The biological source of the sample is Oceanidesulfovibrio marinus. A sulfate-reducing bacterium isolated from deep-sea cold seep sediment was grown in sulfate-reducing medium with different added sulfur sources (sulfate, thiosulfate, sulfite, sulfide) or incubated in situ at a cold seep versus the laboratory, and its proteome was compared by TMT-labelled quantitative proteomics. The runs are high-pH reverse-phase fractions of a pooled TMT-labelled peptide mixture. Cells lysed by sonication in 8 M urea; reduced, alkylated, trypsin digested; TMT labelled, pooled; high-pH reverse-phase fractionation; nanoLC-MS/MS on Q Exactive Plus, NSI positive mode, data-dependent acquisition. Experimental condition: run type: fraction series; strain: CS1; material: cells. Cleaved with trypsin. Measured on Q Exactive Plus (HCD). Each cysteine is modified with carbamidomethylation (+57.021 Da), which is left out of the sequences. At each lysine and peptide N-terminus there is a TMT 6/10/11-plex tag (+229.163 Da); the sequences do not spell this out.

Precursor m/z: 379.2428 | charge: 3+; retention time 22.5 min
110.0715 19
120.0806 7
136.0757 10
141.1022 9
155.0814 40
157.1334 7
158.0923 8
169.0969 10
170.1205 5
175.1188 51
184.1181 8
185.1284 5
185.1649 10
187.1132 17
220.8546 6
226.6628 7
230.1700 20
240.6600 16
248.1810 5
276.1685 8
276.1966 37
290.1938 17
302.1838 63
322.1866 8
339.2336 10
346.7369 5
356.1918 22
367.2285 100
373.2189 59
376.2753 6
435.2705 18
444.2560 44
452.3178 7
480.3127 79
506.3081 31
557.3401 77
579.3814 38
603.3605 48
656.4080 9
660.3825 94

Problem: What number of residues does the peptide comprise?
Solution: 8 amino acid residues.

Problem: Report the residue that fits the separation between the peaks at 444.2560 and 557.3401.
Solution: Observed difference: 113.0841. Matching residue: leucine or isoleucine (L/I). Residue mass: 113.0841.

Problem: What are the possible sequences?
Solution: {"HLVLAPTR": "99%"}

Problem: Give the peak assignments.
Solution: 175.12 y1 +R, 276.17 y2 +T, 373.22 y3 +P, 187.11 y3^2, 444.26 y4 +A, 557.34 y5 +L, 656.41 y6 +V, 367.23 b1 +H, 184.12 b1^2, 480.31 b2 +L, 240.66 b2^2, 579.38 b3 +V, 290.19 b3^2, 346.74 b4^2 +L, 158.09 y1-NH3, 356.19 y3-NH3, 339.23 a1, 452.32 a2, 141.10 internal AP-CO, 157.13 internal LA-CO, 169.10 internal AP, 185.13 internal LA, 110.07 imm H, 230.17 intact tag

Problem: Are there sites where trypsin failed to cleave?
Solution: Missed cleavages: none.

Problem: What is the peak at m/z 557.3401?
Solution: m/z 557.3401 is labelled y5, which refers to the last 5 residues (LAPTR), charge 1+.

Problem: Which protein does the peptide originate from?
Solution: DEAD/DEAH box helicase (E8L03_05165, A0ABX6NKZ1), residues 58 to 65.

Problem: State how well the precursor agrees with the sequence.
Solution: We calculate m/z 379.2431, so the error is -0.9 ppm.